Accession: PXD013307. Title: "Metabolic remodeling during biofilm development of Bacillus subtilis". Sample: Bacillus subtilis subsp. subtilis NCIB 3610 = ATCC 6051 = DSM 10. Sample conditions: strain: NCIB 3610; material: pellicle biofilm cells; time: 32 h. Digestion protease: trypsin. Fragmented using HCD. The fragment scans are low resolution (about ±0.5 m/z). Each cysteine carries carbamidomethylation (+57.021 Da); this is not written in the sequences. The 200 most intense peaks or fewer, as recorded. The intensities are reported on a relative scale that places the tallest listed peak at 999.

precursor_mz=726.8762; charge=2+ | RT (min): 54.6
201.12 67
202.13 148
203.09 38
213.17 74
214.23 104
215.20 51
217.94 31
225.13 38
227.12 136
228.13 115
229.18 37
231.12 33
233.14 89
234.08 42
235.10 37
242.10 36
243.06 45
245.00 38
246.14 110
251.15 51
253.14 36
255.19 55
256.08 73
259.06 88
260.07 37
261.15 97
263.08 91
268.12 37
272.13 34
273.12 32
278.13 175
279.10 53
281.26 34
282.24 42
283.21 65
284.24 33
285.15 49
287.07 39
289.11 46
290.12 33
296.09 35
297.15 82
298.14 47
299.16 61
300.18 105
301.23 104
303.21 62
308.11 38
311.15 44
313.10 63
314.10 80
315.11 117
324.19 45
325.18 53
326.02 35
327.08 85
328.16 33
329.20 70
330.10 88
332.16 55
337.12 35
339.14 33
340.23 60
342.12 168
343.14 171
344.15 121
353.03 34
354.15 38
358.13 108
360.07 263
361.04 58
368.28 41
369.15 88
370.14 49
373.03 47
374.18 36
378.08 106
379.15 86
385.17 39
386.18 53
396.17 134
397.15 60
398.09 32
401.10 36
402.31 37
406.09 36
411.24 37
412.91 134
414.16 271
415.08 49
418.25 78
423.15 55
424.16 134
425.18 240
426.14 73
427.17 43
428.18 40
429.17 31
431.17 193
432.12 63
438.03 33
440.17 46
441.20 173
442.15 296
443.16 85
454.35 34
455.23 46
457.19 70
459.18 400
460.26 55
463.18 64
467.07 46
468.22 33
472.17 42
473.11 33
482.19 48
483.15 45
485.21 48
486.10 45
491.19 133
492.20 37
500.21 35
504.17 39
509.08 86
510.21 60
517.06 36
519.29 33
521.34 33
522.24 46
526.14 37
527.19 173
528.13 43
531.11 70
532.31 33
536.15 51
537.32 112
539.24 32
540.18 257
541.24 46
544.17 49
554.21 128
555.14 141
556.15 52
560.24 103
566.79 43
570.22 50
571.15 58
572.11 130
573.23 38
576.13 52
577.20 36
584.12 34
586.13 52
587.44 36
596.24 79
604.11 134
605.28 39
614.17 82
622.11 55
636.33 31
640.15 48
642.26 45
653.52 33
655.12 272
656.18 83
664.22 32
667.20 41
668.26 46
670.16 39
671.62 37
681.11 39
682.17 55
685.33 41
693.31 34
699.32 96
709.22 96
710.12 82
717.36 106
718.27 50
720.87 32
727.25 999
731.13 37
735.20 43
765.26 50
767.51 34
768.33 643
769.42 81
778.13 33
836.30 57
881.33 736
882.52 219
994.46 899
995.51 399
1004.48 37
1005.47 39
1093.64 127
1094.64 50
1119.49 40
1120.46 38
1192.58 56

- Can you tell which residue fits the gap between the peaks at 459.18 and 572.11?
  The match is leucine or isoleucine (L/I): gap 112.93, residue mass 113.08.

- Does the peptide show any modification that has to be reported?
  No, none.

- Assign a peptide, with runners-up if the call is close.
  TGSNVLIIDDFMK (prob. 99%)

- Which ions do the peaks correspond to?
  278.13	y2
425.18	y3
540.18	y4
655.12	y5
768.33	y6
881.33	y7
994.46	y8
1093.64	y9
246.14	b3
360.07	b4
459.18	b5
572.11	b6
685.33	b7
342.12	b4-H2O
343.14	b4-NH3
442.15	b5-NH3
554.21	b6-H2O
555.14	b6-NH3
668.26	b7-NH3
431.17	a5
441.20	b5-H2O or y7++
361.04	b4 isotope
426.14	y3 isotope
443.16	b5-NH3 isotope
460.26	b5 isotope
541.24	y4 isotope
556.15	b6-NH3 isotope
573.23	b6 isotope
656.18	y5 isotope
769.42	y6 isotope
882.52	y7 isotope
995.51	y8 isotope
1094.64	y9 isotope